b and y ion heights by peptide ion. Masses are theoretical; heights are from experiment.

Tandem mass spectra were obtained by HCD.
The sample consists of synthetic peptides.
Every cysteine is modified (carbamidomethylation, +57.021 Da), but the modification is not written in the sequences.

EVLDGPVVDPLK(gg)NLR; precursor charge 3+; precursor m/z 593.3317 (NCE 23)
• 175.119=1 y1
• 229.118=31 b2
• 322.696=2 y4++
• 342.202=3 b3
• 402.246=4 y3
• 427.764=35 y6++
• 457.229=2 b4
• 485.277=19 y7++
• 514.251=1 b5
• 534.812=9 y8++
• 584.346=1 y9++
• 632.872=34 y10++
• 644.384=3 y4
• 661.383=72 y11++
• 710.372=11 b7
• 718.896=100 y12++
• 757.468=1 y5
• 775.438=83 y13++
• 809.440=1 b8
• 854.521=14 y6
• 924.467=3 b9
• 969.548=13 y7
• 1068.616=6 y8

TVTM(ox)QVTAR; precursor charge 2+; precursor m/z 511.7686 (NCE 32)
• 175.119=70 y1
• 201.123=50 b2
• 347.204=40 y3
• 361.187=10 y6++
• 411.711=30 y7++
• 446.272=40 y4
• 574.331=100 y5
• 721.366=30 y6
• 822.414=90 y7

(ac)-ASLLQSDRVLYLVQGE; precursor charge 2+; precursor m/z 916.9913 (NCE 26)
• 148.060=7 y1
• 205.082=3 y2
• 314.171=13 b3
• 333.140=95 y3
• 427.255=8 b4
• 432.209=45 y4
• 457.241=2 b8++
• 506.775=9 b9++
• 545.293=28 y5
• 563.317=48 b10++
• 642.346=2 b6
• 644.848=100 b11++
• 701.390=33 b12++
• 708.356=27 y6
• 750.925=11 b13++
• 821.440=4 y7
• 843.465=18 b15++
• 913.474=6 b8
• 1012.542=23 b9
• 1076.610=2 y9
• 1125.626=84 b10
• 1191.637=2 y10
• 1278.669=4 y11
• 1288.690=67 b11
• 1401.774=62 b12
• 1406.727=3 y12
• 1500.842=80 b13
• 1519.812=2 y13

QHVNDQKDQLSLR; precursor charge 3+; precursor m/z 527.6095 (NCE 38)
• 175.119=38 y1
• 266.125=9 b2
• 288.203=10 y2
• 365.193=7 b3
• 375.235=50 y3
• 430.253=12 y7++
• 483.225=5 b8++
• 488.319=49 y4
• 494.283=5 y8++
• 551.796=5 y9++
• 594.263=8 b5
• 608.818=12 y10++
• 616.378=70 y5
• 658.352=9 y11++
• 722.322=3 b6
• 726.881=3 y12++
• 731.405=100 y6
• 859.500=23 y7
• 987.558=6 y8
• 1102.585=3 y9
• 1216.628=5 y10

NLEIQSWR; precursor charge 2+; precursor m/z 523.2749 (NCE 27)
• 175.119=3 y1
• 228.134=43 b2
• 345.190=1 y5++
• 357.177=25 b3
• 361.198=4 y2
• 448.230=15 y3
• 466.253=4 y7++
• 470.261=4 b4
• 576.289=32 y4
• 689.373=52 y5
• 818.416=100 y6
• 931.500=2 y7